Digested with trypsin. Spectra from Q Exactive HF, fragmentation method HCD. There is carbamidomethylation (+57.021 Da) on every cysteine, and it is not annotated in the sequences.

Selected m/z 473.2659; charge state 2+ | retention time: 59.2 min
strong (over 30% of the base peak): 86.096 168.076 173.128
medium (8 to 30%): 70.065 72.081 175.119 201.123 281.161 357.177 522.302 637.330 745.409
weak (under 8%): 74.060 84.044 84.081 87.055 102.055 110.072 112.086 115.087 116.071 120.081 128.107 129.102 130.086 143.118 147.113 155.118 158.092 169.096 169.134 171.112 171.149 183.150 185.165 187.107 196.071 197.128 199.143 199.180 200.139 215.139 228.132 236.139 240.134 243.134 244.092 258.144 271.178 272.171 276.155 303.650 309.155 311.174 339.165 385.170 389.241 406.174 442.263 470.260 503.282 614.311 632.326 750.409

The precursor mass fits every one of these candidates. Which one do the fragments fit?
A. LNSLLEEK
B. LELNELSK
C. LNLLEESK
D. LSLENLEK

The answer is D. The b and y ion matches total 3 for A, 3 for B, 2 for C and 7 for D.

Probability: 99%
Fragment assignments:
m/z 84.044: imm(E-H2O)
m/z 84.081: imm(K-NH3)
m/z 86.096: imm(L/I)
m/z 87.055: imm(N)
m/z 102.055: imm(E)
m/z 129.102: y1-H2O
m/z 130.086: y1-NH3
m/z 147.113: y1
m/z 173.128: a2
m/z 200.139: int NL-CO
m/z 201.123: b2
m/z 215.139: int LE-CO
m/z 228.132: int NL
m/z 243.134: int LE
m/z 244.092: int EN
m/z 258.144: y2-H2O
m/z 276.155: y2
m/z 339.165: int LEN-H2O
m/z 357.177: int LEN
m/z 389.241: y3
m/z 470.260: int LENL
m/z 503.282: y4
m/z 614.311: y5-H2O
m/z 632.326: y5
m/z 745.409: y6